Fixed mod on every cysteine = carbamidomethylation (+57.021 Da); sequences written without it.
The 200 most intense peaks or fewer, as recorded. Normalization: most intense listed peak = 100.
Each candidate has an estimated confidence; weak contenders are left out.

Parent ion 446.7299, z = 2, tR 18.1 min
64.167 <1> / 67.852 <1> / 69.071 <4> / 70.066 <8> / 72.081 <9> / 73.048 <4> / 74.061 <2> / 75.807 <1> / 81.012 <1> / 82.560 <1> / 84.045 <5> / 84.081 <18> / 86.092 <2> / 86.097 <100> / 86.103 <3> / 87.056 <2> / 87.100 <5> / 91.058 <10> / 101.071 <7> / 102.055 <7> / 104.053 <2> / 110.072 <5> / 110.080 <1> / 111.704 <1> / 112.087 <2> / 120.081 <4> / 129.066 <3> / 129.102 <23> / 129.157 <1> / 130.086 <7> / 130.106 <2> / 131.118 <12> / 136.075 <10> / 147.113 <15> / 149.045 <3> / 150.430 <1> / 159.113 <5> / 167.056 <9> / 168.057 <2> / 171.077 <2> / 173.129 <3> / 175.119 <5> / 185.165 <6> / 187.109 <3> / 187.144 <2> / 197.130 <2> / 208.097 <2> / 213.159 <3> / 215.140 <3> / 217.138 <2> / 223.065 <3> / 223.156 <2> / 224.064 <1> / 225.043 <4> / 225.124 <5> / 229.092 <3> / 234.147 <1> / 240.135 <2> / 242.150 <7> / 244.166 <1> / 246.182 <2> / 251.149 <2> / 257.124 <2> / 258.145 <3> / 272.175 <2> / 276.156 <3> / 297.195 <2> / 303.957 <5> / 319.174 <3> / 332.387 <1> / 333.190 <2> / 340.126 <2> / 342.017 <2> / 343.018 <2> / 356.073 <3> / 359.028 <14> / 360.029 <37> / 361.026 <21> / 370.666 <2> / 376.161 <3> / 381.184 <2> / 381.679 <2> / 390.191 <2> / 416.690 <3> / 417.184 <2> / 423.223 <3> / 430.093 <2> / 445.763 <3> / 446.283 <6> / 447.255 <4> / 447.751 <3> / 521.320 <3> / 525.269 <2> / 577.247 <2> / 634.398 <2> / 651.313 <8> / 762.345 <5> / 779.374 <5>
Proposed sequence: IQNNFEK (95%)
Molecular formula: C39H61N11O13; Share of listed intensity explained: 45%; Bonds covered: 5 of 6; From protein: Glycogen debranching enzyme (Agl, F8VPN4); Taxon: Mus musculus; Neutral mass: 891.445 Da; Stretches of unproven order: none
Explained peaks: 147.113 [y1+ +K]; 276.156 [y2+ +E]; 423.223 [y3+ +F]; 651.313 [y5+ +NN]; 779.374 [y6+ +Q]; 390.191 [y6++]; 242.150 [b2+ +IQ]; 129.102 [y1-H2O+]; 130.086 [y1-NH3+]; 258.145 [y2-H2O+]; 762.345 [y6-NH3+]; 381.184 [y6-H2O++]; 381.679 [y6-NH3++]; 225.124 [b2-NH3+]; 376.161 [internal NNF]; 84.045 [immonium E-H2O]; 84.081 [immonium K-NH3]; 86.097 [immonium L/I]; 87.056 [immonium N]; 101.071 [immonium Q]; 102.055 [immonium E]; 120.081 [immonium F]; 87.100 [immonium L/I isotope]; 130.106 [y1-H2O+ isotope]

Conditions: Sample from Mus musculus. Enzyme used for proteolysis: trypsin. Precursors were fragmented using HCD; instrument: Q Exactive HF.